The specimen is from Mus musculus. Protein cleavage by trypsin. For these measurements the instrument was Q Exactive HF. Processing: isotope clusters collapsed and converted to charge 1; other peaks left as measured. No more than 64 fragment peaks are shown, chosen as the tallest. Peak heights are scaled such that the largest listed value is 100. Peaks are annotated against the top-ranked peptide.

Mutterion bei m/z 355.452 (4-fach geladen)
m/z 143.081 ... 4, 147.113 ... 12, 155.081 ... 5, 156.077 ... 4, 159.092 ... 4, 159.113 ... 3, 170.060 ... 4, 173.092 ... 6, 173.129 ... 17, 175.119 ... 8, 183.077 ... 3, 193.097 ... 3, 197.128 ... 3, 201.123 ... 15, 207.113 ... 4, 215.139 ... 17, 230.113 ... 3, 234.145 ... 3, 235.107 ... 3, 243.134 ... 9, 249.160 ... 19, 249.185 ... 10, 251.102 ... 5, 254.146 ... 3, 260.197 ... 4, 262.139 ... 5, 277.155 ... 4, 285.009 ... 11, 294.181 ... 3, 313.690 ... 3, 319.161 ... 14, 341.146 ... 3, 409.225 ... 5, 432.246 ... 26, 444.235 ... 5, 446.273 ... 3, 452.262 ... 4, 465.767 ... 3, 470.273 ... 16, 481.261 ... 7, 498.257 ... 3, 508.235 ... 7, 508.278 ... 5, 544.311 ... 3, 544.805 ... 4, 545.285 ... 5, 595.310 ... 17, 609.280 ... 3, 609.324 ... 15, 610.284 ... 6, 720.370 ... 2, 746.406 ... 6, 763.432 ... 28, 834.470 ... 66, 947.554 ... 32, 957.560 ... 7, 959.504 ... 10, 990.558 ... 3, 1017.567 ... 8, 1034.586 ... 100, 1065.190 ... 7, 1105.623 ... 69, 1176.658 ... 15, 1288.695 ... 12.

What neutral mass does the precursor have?
By the relation M = (m/z − 1.00728) × 4, M is 1417.779 Da.

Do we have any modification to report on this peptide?
Nope.

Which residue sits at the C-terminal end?
Arginine (R)

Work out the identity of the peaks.
175.119 (y1 +R) | 470.273 (y4 +PTP) | 313.690 (y5 2+ +R) | 763.432 (y6 +H) | 834.470 (y7 +A) | 947.554 (y8 +L) | 1034.586 (y9 +S) | 1105.623 (y10 +A) | 1176.658 (y11 +A) | 243.134 (b2 +LE) | 452.262 (y4-H2O) | 746.406 (y6-NH3) | 409.225 (y7-NH3 2+) | 465.767 (y8-NH3 2+) | 1017.567 (y9-NH3) | 544.311 (y10-H2O 2+) | 544.805 (y10-NH3 2+) | 215.139 (a2) | 143.081 (AA internal) | 173.129 (SL-CO internal) | 201.123 (SL internal) | 230.113 (AAS internal)

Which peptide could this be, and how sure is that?
LEAASLAHRPTPR
Probability correct: 0.99

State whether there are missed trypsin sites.
None.